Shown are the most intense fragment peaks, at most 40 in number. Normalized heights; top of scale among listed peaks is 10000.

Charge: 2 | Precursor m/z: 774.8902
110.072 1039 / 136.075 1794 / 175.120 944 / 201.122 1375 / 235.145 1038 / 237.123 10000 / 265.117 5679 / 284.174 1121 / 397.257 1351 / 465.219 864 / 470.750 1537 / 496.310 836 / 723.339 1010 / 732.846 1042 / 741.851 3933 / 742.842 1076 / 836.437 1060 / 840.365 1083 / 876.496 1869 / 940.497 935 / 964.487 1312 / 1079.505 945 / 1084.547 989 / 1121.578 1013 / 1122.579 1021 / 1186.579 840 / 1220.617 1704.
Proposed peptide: TYVTGSPM(ox)AEVLHK
Match probability: 90%
Theoretical neutral mass: 1547.7654 Da | Matched intensity: 58% | Bond coverage: 5 of 13 | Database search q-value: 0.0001 | Source protein: UDP-N-acetylglucosamine 2-epimerase (cps4L, A0A0H2UNJ4) | Location: 179-192
Peak assignments:
  284.174 y2 +HK
  397.257 y3 +L
  940.497 y8
  470.750 y8++
  1084.547 y10 +GS
  265.117 b2 +TY
  876.496 y8-CH4SO
  237.123 a2
  201.122 internal-VT
  110.072 imm(H)
  136.075 imm(Y)

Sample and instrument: The study's record names Streptococcus pneumoniae TIGR4 and Streptococcus pneumoniae D39. Sample conditions: strain: TIGR4; genotype: wild type; material: cell lysate; extract: size-exclusion fractions 4-5, >10 kDa, SDS-PAGE band. Enzyme used for proteolysis: trypsin. Run on Q Exactive HF.